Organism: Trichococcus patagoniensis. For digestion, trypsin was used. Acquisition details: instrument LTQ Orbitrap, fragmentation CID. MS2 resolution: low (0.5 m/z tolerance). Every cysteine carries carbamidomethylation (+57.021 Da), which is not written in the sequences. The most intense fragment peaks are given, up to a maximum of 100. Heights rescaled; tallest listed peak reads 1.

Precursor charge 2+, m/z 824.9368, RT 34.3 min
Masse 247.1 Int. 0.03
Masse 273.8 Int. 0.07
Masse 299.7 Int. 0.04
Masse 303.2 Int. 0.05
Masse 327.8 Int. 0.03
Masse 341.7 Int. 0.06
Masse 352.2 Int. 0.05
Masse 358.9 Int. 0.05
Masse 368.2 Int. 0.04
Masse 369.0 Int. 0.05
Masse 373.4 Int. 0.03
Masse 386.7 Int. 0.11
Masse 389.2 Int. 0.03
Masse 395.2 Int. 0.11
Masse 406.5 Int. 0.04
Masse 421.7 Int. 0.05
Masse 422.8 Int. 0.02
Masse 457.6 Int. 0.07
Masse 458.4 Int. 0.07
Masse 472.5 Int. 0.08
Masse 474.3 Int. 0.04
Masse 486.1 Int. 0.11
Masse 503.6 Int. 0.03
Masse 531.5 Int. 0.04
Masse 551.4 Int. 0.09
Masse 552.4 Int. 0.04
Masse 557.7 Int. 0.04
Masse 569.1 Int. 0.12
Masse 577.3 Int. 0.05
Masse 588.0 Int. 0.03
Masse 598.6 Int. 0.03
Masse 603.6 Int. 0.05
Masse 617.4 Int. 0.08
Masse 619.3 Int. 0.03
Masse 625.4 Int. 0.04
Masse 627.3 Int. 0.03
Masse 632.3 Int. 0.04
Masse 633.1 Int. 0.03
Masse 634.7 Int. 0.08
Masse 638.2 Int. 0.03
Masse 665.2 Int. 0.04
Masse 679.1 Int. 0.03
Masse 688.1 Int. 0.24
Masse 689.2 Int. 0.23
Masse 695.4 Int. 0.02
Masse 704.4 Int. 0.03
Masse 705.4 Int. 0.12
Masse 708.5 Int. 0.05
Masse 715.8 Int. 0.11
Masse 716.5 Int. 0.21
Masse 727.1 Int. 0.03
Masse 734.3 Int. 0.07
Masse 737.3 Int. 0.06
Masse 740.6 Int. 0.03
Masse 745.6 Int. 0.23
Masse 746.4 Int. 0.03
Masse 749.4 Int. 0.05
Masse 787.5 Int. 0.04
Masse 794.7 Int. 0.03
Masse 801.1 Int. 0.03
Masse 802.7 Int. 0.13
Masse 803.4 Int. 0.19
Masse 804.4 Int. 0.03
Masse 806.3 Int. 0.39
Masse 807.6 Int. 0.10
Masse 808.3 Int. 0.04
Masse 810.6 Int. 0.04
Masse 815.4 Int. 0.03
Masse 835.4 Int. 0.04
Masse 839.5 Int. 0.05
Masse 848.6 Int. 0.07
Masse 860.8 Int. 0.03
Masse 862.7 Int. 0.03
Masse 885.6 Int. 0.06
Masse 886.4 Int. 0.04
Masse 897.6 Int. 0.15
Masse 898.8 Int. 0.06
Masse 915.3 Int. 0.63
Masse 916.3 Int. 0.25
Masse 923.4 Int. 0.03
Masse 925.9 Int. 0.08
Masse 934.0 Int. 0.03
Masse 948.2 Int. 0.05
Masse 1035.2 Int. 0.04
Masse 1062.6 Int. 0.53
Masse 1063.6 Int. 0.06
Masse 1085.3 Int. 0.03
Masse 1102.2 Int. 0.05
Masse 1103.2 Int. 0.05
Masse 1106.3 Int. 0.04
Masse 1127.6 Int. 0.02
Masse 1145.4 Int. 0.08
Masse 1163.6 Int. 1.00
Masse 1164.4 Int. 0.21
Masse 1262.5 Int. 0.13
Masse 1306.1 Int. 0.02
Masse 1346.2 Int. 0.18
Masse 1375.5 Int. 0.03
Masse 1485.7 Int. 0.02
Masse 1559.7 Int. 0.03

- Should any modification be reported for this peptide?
  Modifications to report: none.

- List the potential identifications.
  - SADLVTFPLSAEDRK (0.99)

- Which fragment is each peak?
  y_2 +RK 303.2; y_6 705.4; y_8 +PL 915.3; y_9 +F 1062.6; y_10 +T 1163.6; y_11 +V 1262.5; y_12 +L 1375.5; y_13²⁺ +D 745.6; b_5 486.1; b_7 +TF 734.3; y_10-H2O 1145.4; b_4-H2O 369.0; b_6-H2O 569.1; y_6-NH3 or y_12²⁺ 688.1; y_8 isotope 916.3; y_9 isotope 1063.6; y_10 isotope 1164.4

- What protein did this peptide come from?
  Peptide deformylase (def, A0A2T5IRD1), residues 18 to 32.